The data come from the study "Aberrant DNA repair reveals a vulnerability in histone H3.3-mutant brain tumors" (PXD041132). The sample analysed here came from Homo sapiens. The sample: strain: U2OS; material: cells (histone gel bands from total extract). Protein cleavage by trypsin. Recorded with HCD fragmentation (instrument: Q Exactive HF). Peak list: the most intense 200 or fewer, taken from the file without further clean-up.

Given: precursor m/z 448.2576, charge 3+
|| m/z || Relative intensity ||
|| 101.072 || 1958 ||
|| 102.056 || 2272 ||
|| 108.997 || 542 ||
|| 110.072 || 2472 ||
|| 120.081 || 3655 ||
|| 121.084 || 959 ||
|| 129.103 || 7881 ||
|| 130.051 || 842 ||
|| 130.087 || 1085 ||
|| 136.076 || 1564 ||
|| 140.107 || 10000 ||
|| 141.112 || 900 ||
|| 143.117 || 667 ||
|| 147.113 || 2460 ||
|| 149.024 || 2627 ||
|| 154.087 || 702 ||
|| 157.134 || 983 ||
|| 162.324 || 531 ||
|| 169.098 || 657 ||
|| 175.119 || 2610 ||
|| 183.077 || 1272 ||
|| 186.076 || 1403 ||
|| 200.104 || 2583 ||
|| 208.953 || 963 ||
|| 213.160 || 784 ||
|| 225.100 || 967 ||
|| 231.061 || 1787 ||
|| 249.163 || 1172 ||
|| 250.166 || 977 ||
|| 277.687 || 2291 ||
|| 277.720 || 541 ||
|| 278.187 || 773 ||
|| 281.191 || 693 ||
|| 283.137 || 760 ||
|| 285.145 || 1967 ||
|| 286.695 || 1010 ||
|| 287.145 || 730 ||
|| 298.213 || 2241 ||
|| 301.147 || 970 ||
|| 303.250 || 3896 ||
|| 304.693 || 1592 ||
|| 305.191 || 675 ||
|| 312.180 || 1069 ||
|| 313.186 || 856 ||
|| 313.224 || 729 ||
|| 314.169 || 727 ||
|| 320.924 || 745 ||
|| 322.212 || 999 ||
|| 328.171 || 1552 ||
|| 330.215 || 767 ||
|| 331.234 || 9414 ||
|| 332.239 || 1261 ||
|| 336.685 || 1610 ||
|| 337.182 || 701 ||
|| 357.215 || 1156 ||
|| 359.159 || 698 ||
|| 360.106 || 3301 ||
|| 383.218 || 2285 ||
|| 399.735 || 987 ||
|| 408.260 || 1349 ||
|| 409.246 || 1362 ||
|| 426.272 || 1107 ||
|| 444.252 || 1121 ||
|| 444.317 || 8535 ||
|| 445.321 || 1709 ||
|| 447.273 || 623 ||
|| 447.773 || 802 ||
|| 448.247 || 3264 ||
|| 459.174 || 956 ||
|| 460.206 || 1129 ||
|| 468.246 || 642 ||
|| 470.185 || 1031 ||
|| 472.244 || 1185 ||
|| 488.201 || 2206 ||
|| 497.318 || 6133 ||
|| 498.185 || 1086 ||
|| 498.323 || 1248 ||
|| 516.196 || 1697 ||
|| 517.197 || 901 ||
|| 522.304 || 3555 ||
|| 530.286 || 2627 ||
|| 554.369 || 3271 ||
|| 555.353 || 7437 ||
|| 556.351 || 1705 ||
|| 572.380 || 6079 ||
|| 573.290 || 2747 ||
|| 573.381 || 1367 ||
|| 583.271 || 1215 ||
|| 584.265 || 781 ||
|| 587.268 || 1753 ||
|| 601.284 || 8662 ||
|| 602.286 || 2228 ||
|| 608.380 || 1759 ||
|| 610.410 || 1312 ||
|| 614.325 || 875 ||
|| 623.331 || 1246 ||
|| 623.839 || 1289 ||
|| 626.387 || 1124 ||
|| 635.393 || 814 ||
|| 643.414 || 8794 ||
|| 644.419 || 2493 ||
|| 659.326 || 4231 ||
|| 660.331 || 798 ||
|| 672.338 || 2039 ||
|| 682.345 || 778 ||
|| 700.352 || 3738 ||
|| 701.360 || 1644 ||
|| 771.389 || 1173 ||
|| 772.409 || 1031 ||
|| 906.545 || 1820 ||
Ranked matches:
  LKDDEVAQLK[Propionyl]K - 90%
Mods: propionylation on K10
Calculated mass: 1341.7504 Da
Error: +0.4 ppm
Explained intensity: 48%
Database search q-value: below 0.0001
Protein match: L-lactate dehydrogenase B chain (LDHB, P07195)
Position in protein: 309-319
Measured neutral mass: 1341.751 Da
Stretches of unproven order: L1-D3
Peaks accounted for:
101.072: Q immonium
102.056: E immonium
129.103: y1-H2O
130.087: y1-NH3
147.113: y1
286.695: y4^2
301.147: b5^2
313.186: AQL internal
313.224: y2-H2O
322.212: y5^2
331.234: y2
332.239: y2 isotope
357.215: b3
359.159: KDD internal
360.106: DDE internal
426.272: QLK[Propionyl] internal
444.317: y3
445.321: y3 isotope
459.174: DDEV internal
472.244: b4
488.201: KDDE internal
554.369: y4-H2O
555.353: y4-NH3
556.351: y4-NH3 isotope
572.380: y4
573.290: a5
573.381: y4 isotope
583.271: b5-H2O
584.265: b5-NH3
601.284: b5
602.286: b5 isotope
626.387: y5-NH3
643.414: y5
644.419: y5 isotope
682.345: b6-H2O
700.352: b6
701.360: b6 isotope
771.389: b7